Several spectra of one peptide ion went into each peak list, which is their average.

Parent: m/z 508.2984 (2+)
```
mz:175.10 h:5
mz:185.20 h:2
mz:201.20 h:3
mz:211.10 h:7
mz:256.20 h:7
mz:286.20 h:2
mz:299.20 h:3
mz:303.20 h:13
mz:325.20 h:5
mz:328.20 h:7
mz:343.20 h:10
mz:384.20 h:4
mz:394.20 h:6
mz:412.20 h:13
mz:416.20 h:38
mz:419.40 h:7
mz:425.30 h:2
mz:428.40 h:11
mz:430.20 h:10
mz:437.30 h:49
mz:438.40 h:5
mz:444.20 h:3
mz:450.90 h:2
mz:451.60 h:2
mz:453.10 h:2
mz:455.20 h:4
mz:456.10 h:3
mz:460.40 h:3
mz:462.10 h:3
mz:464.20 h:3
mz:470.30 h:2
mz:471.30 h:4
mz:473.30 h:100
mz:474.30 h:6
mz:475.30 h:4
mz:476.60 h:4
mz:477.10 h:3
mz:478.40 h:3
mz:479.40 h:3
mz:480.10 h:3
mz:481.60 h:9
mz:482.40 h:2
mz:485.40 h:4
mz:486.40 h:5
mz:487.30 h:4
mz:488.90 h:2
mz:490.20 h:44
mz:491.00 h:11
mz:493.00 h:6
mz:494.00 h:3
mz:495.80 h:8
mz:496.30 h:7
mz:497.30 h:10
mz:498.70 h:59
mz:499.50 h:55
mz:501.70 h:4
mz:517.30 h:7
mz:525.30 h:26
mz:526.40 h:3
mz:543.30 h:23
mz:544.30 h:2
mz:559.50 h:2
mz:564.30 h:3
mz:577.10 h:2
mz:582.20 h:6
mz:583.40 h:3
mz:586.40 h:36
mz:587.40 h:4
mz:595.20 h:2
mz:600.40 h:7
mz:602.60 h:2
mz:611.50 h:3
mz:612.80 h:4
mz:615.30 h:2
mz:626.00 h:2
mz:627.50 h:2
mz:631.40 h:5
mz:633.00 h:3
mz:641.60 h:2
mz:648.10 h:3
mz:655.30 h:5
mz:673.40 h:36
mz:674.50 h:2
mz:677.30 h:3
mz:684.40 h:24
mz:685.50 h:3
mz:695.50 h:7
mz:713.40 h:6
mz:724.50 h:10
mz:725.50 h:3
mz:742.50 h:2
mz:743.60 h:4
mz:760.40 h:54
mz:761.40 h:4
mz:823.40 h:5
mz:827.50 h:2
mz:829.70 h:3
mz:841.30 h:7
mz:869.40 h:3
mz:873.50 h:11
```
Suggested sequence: AALSSIGLQR [high, 99%]
PTMs: none | Chemical formula: C43H78N14O14 | Intensity explained: 52% | Cleavages seen: 8 of 9 | Protein: Very-long-chain 3-oxoacyl-CoA reductase (SPAC4G9.15, Q10245) | Position in protein: 272-281 | Order taken from the database: none
Peak annotations: 473.30 y4+, 760.40 y7+, 437.30 y8++, 416.20 y3+, 586.40 y5+, 673.40 y6+, 525.30 b6-H2O+, 543.30 b6+, 303.20 y2+, 412.20 b5-H2O+, 428.40 y8-H2O++, 873.50 y8+, 430.20 b5+, 343.20 b4+, 256.20 b3+, 695.50 b8-H2O+, 600.40 b7+, 713.40 b8+, 474.30 y4+ 13C, 175.10 y1+, 325.20 b4-H2O+, 587.40 y5+ 13C, 761.40 y7+ 13C, 526.40 b6-H2O+ 13C, 286.20 y2-NH3+, 674.50 y6+ 13C, 544.30 b6+ 13C

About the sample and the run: In terms of species, the sample is from Schizosaccharomyces pombe. Fragmented using CID. Fragment m/z values are accurate only to about 0.5.